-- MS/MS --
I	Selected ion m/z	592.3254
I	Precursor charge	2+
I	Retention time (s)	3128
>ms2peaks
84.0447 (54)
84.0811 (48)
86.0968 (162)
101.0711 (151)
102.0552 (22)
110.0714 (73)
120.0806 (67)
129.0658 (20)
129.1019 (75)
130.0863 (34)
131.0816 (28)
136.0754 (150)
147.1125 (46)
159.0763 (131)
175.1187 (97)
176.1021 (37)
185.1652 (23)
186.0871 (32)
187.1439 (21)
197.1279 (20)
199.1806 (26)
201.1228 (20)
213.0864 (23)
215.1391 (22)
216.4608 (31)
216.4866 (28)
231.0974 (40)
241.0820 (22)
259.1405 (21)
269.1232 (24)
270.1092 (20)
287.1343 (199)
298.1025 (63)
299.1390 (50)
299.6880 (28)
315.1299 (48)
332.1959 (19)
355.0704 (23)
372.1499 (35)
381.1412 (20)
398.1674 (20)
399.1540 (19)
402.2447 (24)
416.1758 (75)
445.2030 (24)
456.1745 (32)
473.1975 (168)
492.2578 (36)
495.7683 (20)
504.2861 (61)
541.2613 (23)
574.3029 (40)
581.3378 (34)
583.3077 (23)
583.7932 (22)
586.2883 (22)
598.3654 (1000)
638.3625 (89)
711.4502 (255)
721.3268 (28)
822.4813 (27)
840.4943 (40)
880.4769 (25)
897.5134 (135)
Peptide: TGQE(+57.02)IPVNLR - probable
Modified residues: carbamidomethylation on E4
Chemical formula: C50H86N16O17
Theoretical neutral mass: 1182.6357 Da
Cleavages seen: 6 of 9
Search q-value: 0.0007
Protein match: Cytosolic non-specific dipeptidase (Cndp2, Q9D1A2)
Location: 150-159
Order taken from the database: T1-G2, P6-V7, N8-L9
Annotation: [(598.37, "y5"), (711.45, "y6"), (287.13, "b3"), (473.20, "b4"), (86.10, "imm L/I"), (101.07, "imm Q"), (897.51, "y7"), (159.08, "b2"), (175.12, "y1"), (504.29, "y8-H2O++"), (84.04, "imm Q-NH3"), (315.13, "int(QE(+57.02))"), (372.15, "int(GQE(+57.02))"), (581.34, "y5-NH3"), (186.09, "int(GQ)"), (456.17, "b4-NH3"), (299.69, "y5++"), (131.08, "a2"), (445.20, "a4"), (269.12, "b3-H2O"), (402.24, "y3"), (259.14, "a3"), (270.11, "b3-NH3"), (197.13, "int(PV)")]

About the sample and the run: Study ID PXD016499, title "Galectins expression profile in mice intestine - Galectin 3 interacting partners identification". Sample species: Mus musculus. Jejunum enterocyte lysates (Triton X-100/NP40); lactose-agarose pull-down with on-bead trypsin/LysC digestion, or Gal3-His Ni-NTA pull-down, SDS-PAGE band, in-gel digestion, StageTip desalting; nanoLC-MS/MS on Q Exactive HF-X or Orbitrap Fusion. The sample: strain: C57BL/6; material: jejunum enterocytes. Digestion: trypsin. How were the ions fragmented? By HCD.